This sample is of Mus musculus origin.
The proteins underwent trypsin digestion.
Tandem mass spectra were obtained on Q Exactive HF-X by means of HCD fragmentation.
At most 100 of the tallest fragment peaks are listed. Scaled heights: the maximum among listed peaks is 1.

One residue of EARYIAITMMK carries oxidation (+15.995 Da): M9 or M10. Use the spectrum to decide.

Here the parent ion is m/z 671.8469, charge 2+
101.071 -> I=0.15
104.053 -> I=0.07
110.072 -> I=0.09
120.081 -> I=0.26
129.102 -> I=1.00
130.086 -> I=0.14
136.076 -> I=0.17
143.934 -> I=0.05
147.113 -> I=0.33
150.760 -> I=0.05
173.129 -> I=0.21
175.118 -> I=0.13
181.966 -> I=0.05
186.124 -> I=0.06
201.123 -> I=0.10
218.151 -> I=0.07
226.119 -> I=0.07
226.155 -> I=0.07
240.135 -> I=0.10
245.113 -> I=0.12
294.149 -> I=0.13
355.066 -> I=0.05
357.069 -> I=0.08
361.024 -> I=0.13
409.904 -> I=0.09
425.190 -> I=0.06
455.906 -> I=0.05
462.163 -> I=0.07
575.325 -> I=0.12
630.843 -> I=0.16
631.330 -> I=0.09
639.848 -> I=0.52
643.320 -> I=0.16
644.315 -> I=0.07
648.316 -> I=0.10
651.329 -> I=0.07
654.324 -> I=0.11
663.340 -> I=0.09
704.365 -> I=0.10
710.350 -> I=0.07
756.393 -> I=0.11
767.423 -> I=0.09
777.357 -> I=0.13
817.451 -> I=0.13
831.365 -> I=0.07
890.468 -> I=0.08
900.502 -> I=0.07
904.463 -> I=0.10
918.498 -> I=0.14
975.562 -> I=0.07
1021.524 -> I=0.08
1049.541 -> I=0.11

The position is M10, as in EARYIAITMM[Oxidation]K. Modification at M10 explains y2+ at 294.149 and b9+ at 1049.541; modification at M9 does not.

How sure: near certain, 98%
Identified fragments: 104.053 = immonium M, 129.102 = y1-H2O+, 130.086 = y1-NH3+, 136.076 = immonium Y, 147.113 = y1+, 294.149 = y2+, 425.190 = y3+, 639.848 = precursor-CH4SO++, 663.340 = precursor-NH3++, 704.365 = b6+, 710.350 = y6+, 817.451 = b7+, 900.502 = b8-H2O+, 918.498 = b8+, 1049.541 = b9+